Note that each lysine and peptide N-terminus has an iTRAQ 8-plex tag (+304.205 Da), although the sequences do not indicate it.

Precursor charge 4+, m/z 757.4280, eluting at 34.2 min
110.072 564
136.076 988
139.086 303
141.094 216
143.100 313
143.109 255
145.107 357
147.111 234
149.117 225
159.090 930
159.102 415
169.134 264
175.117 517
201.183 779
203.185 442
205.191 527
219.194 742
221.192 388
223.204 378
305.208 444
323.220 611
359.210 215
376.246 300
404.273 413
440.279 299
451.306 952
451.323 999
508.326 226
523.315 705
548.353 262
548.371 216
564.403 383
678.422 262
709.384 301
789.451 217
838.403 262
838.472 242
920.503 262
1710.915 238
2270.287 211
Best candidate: VKEFYSYANEPVAIENLK (prob. 60%)
Observed mass: 3025.683 Da
Fragment annotation: y1 = 451.323, Y immonium = 136.076, y2 = 564.403, b10++ = 920.503, b9 = 1710.915

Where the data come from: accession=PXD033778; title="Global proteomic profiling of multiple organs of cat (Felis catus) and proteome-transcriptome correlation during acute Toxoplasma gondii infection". In terms of species, the sample is from Felis catus. Experimental condition: time: 7 days post-infection. The proteins had been digested by trypsin. Mass spectrometer used: TripleTOF 5600.